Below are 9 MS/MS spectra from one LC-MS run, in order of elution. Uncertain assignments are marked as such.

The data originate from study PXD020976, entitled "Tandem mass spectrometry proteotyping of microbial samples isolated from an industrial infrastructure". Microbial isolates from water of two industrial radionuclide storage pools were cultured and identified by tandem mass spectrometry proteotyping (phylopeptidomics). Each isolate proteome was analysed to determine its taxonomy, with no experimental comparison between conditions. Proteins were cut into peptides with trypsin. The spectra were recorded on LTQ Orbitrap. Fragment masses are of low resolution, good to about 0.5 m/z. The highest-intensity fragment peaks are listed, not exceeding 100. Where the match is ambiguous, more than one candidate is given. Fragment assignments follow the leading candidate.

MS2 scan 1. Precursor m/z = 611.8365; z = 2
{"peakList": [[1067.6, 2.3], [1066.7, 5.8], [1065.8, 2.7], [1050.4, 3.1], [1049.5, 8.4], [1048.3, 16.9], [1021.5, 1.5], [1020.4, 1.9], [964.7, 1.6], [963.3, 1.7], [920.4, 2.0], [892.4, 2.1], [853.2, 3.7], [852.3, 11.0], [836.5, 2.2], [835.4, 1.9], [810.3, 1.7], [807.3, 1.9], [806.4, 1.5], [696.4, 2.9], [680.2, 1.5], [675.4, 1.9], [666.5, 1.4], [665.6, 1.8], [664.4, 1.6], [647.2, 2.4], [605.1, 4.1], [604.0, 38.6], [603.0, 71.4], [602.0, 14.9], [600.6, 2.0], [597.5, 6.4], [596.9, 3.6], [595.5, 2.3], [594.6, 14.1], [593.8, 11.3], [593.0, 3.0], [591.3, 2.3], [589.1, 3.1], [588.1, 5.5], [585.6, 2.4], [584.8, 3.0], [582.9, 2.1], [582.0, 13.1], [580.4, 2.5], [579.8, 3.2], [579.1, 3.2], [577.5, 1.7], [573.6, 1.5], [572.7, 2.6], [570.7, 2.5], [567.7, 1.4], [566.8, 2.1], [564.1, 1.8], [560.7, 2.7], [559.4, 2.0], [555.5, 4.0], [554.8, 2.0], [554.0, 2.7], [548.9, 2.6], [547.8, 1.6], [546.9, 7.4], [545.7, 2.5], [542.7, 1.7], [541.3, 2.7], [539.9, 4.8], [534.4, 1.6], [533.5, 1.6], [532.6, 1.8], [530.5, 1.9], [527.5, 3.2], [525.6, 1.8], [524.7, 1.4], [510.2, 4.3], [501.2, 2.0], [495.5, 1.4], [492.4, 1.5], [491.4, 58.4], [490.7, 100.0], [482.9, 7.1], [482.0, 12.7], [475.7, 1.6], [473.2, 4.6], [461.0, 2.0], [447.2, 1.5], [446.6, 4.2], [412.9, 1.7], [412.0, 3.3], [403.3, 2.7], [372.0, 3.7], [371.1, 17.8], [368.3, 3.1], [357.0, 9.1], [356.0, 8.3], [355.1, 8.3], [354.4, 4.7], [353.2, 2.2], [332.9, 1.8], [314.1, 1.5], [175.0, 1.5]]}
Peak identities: 371.1 -> y3 | 490.7 -> y9^2+ | 852.3 -> b8 | 1048.3 -> b10 | 353.2 -> y3-H2O | 510.2 -> y4-NH3 | 647.2 -> y5-NH3 | 892.4 -> y8-NH3 | 603.0 -> precursor-H2O^2+ | 372.0 -> y3 isotope | 853.2 -> b8 isotope | 1049.5 -> b10 isotope
Best match: IEASSAHRPVR - very strong, 99%
Mods: none; Theoretical neutral mass: 1221.6578 Da; Share of listed intensity explained: 38%; Precursor neutral mass: 1221.658 Da; Residues whose order the peaks leave open: I1-E2, A3-R8, P9-V10

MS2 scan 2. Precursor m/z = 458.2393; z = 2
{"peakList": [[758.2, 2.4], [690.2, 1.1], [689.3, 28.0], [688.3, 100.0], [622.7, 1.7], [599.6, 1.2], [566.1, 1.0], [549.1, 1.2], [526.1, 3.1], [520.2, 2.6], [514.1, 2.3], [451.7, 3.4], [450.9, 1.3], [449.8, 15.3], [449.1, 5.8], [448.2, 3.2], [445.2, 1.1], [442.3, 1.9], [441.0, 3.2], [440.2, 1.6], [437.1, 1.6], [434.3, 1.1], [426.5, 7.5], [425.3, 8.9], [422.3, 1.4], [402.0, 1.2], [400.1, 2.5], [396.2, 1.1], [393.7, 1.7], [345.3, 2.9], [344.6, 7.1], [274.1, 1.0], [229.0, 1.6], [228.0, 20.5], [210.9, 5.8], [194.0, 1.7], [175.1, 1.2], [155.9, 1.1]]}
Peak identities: 520.2 -> y4 | 688.3 -> y6 | 344.6 -> y6^2+ | 228.0 -> b2 | 210.9 -> b2-NH3 | 449.1 -> precursor-H2O^2+ | 689.3 -> y6 isotope
Best match: VQPAPM(ox)TR - weak, 40%
Precursor neutral mass: 914.464 Da

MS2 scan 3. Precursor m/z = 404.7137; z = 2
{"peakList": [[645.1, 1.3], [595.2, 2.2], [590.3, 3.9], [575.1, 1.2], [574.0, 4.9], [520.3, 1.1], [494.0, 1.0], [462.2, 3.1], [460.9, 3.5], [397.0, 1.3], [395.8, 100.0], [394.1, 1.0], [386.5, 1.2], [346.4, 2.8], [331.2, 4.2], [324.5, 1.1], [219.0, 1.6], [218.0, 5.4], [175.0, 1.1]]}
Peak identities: 218.0 -> y2 | 331.2 -> y3 | 460.9 -> b4-NH3 | 574.0 -> b5-NH3 | 395.8 -> precursor-H2O^2+ | 575.1 -> b5-NH3 isotope
Best match: QADYIAK - weak, 60%
Precursor neutral mass: 807.413 Da

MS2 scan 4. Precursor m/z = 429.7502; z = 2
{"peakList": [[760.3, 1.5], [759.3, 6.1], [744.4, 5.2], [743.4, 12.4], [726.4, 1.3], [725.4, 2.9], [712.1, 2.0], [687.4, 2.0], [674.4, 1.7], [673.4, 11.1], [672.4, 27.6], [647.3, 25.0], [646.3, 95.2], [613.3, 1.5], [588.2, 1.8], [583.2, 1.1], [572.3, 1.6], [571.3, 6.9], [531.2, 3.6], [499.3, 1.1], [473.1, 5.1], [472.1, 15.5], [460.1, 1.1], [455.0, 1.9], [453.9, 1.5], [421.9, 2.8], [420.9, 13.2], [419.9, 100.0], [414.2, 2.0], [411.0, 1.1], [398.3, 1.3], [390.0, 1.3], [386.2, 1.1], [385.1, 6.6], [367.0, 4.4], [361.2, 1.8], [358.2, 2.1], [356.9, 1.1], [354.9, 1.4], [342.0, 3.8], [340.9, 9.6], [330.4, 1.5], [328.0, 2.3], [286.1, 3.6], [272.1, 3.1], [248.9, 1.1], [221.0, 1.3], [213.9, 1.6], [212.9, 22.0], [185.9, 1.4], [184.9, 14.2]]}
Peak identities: 531.2 -> y5 | 646.3 -> y6 | 759.3 -> y7 | 212.9 -> b2 | 328.0 -> b3 | 184.9 -> a2 | 647.3 -> y6 isotope | 760.3 -> y7 isotope
Best match: VLDVDAVK - moderate, 65%
Precursor neutral mass: 857.486 Da

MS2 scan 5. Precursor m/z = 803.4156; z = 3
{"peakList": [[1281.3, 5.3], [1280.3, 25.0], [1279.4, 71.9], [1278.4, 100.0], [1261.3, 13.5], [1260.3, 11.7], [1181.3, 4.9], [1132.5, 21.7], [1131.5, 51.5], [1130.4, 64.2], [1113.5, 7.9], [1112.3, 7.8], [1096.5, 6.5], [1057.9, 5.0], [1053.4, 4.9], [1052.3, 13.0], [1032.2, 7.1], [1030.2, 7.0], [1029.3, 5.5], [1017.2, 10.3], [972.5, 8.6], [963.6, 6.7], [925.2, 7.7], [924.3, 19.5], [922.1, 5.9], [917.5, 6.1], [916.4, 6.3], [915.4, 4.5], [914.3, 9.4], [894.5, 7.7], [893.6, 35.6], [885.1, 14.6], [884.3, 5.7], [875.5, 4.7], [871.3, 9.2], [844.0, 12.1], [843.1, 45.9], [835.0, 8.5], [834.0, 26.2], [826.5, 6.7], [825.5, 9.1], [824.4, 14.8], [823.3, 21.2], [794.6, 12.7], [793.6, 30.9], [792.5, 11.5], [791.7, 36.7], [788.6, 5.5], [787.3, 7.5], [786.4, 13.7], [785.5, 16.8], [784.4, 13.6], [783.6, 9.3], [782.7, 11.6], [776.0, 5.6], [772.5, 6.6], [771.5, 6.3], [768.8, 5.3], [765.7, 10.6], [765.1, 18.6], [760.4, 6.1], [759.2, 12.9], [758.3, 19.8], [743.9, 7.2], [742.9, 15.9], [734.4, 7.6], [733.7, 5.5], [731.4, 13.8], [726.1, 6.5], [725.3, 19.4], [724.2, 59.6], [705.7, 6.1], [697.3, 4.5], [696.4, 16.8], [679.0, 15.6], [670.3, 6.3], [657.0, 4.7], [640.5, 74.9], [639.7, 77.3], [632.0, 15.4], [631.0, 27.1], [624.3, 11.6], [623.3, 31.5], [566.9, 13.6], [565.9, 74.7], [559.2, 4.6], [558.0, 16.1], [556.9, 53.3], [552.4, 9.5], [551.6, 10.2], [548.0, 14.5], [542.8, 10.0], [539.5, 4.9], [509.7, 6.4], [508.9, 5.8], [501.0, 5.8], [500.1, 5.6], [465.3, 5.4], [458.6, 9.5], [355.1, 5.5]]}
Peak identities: -
Best match: no peptide assigned
Precursor neutral mass: 2407.225 Da

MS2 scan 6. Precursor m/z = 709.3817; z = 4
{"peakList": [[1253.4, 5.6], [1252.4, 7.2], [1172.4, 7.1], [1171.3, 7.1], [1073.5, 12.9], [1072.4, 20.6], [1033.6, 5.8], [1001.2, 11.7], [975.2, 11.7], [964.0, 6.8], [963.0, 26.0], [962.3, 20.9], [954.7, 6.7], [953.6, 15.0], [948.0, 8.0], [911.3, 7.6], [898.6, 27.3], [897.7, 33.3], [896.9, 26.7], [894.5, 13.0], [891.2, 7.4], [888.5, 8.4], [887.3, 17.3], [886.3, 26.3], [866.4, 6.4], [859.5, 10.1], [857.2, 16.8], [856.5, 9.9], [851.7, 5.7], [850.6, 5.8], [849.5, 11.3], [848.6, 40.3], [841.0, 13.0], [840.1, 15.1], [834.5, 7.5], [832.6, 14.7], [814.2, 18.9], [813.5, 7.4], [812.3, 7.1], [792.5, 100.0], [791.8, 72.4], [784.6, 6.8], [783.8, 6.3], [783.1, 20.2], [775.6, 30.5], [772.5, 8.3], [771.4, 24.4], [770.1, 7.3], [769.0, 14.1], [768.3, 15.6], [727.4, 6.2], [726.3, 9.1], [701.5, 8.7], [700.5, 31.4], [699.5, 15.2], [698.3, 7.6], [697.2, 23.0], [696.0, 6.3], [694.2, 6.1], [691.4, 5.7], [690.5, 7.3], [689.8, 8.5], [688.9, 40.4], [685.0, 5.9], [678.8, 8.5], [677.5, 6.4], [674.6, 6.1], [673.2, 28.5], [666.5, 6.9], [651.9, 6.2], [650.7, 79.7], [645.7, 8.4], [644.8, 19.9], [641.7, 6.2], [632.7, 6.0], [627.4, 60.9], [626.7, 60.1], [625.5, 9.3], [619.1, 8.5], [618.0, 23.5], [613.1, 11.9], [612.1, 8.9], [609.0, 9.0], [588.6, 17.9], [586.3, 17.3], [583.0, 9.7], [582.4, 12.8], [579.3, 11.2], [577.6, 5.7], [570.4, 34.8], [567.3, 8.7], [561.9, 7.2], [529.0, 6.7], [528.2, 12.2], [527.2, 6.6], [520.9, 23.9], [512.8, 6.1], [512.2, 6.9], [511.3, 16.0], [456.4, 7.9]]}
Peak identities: -
Best match: no peptide assigned
Precursor neutral mass: 2833.498 Da

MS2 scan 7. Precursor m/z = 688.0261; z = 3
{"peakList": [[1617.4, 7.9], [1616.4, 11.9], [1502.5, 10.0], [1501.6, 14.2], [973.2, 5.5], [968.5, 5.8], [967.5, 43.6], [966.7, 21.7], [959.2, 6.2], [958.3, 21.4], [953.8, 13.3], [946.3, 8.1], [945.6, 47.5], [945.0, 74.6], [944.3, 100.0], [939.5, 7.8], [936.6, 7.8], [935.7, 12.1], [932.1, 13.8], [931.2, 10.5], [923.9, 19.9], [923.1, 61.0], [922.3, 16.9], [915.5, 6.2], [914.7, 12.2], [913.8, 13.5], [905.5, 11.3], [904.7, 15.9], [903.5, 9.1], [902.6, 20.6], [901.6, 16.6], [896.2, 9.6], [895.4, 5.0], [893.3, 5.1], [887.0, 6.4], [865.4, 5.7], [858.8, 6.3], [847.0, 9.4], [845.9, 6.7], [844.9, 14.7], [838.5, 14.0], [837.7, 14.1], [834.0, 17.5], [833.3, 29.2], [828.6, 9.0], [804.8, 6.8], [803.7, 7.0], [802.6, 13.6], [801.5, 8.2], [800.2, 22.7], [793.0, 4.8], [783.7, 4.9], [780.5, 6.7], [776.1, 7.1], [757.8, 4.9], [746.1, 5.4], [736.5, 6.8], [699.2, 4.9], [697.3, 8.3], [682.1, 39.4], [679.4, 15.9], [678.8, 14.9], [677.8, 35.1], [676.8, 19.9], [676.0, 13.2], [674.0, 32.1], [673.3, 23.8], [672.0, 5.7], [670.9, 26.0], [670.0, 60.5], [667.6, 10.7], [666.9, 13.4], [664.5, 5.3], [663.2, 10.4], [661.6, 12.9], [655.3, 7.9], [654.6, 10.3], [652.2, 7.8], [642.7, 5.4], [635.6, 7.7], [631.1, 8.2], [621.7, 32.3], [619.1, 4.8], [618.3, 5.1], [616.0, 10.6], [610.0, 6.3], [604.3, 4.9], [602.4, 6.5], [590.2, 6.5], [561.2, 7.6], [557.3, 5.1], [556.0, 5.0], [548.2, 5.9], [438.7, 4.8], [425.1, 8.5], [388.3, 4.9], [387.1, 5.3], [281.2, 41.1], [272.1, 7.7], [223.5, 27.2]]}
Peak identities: 223.5 -> y3^2+ | 561.2 -> y4 | 281.2 -> y4^2+ | 697.3 -> y11^2+ | 621.7 -> y16^3+ | 654.6 -> y17^3+ | 1501.6 -> b14 | 887.0 -> b16^2+ | 944.3 -> b17^2+ | 272.1 -> y2-H2O | 837.7 -> y14-H2O^2+ | 935.7 -> b17-H2O^2+ | 682.1 -> precursor-H2O^3+ | 1502.5 -> b14 isotope
Best match: TVGLALDRVNFTVDDRDR - strong, 85%
Mods: none; Theoretical neutral mass: 2061.0603 Da; Share of listed intensity explained: 22%; Precursor neutral mass: 2061.056 Da; Residues whose order the peaks leave open: G3-D7, R8-D14

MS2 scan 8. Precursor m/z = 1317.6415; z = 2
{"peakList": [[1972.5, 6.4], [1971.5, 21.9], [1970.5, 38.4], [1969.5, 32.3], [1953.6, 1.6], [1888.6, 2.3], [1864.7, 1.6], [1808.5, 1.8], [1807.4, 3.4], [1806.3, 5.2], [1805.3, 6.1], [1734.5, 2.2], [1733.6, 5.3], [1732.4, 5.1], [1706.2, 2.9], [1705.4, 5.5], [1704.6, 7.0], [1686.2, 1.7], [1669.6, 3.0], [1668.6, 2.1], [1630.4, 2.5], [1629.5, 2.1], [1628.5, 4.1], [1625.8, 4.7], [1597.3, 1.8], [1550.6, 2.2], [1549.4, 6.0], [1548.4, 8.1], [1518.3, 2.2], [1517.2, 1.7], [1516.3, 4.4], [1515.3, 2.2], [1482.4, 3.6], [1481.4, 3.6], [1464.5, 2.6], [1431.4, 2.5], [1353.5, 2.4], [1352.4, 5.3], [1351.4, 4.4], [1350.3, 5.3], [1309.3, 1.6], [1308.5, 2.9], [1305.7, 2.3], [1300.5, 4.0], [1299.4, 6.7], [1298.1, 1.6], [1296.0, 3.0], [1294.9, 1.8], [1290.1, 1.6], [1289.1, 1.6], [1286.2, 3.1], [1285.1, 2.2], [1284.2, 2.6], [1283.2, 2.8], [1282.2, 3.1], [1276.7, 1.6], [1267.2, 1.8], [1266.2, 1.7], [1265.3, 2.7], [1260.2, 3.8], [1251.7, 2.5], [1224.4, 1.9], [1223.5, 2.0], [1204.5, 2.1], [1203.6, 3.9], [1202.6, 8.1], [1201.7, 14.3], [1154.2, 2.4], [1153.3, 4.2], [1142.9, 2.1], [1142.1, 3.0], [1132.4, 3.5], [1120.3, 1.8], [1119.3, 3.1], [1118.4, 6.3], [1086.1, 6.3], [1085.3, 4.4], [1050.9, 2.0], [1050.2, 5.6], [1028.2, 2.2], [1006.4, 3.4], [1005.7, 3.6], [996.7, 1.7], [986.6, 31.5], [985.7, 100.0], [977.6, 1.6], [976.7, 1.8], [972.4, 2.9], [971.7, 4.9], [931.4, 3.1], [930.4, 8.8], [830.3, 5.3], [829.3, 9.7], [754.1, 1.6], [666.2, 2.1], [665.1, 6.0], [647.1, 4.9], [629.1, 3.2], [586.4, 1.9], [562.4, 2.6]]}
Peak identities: 829.3 -> y9 | 930.4 -> y10 | 1118.4 -> y12 | 985.7 -> y19^2+ | 665.1 -> b6 | 1153.3 -> b10 | 1704.6 -> b15 | 1464.5 -> y15-NH3 | 647.1 -> b6-H2O | 1308.5 -> precursor-H2O^2+ | 666.2 -> b6 isotope | 830.3 -> y9 isotope | 931.4 -> y10 isotope | 1119.3 -> y12 isotope | 1154.2 -> b10 isotope | 1705.4 -> b15 isotope
Best match: STYIAEPPFFESFGMTPVAASASVK - weak, 50%; or STYIAEPPFFESFGMTPAVASASVK - weak, 40%
Precursor neutral mass: 2633.268 Da

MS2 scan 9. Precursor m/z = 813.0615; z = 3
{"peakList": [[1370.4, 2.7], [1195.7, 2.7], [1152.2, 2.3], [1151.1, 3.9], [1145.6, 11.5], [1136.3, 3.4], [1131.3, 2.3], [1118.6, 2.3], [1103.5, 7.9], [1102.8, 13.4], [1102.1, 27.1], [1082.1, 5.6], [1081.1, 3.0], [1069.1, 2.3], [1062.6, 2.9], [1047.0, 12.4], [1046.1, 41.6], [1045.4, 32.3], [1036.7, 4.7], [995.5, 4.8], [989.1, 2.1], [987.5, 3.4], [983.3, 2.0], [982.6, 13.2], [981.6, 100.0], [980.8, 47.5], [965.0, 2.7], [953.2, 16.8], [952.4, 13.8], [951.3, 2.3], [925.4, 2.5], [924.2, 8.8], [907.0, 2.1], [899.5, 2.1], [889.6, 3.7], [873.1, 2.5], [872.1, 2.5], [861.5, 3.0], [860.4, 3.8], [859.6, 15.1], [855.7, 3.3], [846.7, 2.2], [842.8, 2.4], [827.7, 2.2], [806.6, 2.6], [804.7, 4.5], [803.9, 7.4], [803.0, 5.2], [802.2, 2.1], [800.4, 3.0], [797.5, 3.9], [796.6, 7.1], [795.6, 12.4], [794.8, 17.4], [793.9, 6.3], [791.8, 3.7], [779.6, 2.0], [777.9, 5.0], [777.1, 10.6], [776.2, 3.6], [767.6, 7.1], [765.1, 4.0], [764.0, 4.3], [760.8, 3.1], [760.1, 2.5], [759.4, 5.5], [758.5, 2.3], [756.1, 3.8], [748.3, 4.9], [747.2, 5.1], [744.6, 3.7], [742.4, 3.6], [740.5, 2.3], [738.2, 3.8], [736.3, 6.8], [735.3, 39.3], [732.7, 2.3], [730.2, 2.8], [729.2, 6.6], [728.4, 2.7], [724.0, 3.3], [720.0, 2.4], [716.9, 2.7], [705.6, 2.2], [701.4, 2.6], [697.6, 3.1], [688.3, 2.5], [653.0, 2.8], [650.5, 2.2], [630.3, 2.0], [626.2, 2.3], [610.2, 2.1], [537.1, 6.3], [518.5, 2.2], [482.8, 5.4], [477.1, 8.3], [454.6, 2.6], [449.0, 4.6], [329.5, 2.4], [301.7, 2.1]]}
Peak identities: 859.6 -> y16^2+ | 924.2 -> y17^2+ | 952.4 -> y18^2+ | 980.8 -> y19^2+ | 1045.4 -> y20^2+ | 735.3 -> y21^3+ | 1145.6 -> y22^2+ | 477.1 -> b4
Best match: FSLEGGESFIAAM(ox)DELIQHAGAK - very strong, 98%
Mods: oxidation on M13; Theoretical neutral mass: 2436.1631 Da; Share of listed intensity explained: 24%; Source protein: 2-oxoglutarate dehydrogenase E1 component (sucA, A0A2N4TM23); Residues: 234-256; Precursor neutral mass: 2436.163 Da; Residues whose order the peaks leave open: S8-K23